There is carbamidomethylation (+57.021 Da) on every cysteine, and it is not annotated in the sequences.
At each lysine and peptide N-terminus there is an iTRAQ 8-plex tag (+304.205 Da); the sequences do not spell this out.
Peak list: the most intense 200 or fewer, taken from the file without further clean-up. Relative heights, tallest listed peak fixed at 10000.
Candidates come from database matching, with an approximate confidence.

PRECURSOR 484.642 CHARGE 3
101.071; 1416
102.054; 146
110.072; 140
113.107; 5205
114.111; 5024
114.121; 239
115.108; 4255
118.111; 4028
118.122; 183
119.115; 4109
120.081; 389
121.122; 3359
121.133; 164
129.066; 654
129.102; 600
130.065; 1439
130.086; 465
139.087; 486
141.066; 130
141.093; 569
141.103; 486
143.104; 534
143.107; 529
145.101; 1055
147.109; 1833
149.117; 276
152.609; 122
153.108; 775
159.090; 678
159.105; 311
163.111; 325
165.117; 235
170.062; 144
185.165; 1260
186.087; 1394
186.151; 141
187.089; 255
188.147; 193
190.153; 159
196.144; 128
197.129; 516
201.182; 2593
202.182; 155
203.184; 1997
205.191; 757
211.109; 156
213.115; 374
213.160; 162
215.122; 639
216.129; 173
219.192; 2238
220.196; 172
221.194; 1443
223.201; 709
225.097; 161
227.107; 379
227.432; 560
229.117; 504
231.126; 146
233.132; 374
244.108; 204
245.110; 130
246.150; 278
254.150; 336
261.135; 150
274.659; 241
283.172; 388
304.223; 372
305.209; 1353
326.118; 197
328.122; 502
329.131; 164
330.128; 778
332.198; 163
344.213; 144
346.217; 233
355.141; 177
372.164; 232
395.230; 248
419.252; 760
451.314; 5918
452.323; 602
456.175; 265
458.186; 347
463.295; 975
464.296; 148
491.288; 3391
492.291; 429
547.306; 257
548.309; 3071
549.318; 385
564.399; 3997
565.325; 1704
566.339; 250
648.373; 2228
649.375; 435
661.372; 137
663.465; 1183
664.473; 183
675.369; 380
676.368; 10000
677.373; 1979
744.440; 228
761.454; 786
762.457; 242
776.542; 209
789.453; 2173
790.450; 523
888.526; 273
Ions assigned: y1 (451.314); y2 (564.399); y3 (663.465); y4 (776.542); b1 (491.288); b2 (548.309); b3 (676.368); b4 (789.453); b5 (888.526); a1 (463.295); a3 (648.373); a4 (761.454); int. IV-CO (185.165); int. GQ (186.087); int. IV (213.160); immonium Q (101.071); immonium W (159.090); whole tag (305.209); reporter ion (113.107); reporter ion (114.111); reporter ion (114.121); reporter ion (115.108); reporter ion (118.111); reporter ion (118.122); reporter ion (119.115); reporter ion (121.122); int. GQ M+1 (187.089); a1 M+1 (464.296); b1 M+1 (492.291); a3 M+1 (649.375); y3 M+1 (664.473); b3 M+1 (677.373); a4 M+1 (762.457); b4 M+1 (790.450)
Candidate sequences:
- WGQIVLK: 99%
Calculated monoisotopic mass: 1450.9121 Da | Residues whose order the peaks leave open: none

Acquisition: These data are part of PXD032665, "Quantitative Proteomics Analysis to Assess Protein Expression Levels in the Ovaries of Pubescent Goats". Species sampled: Capra hircus. The protein sample was treated with trypsin for digestion. Spectra were acquired on Q Exactive HF.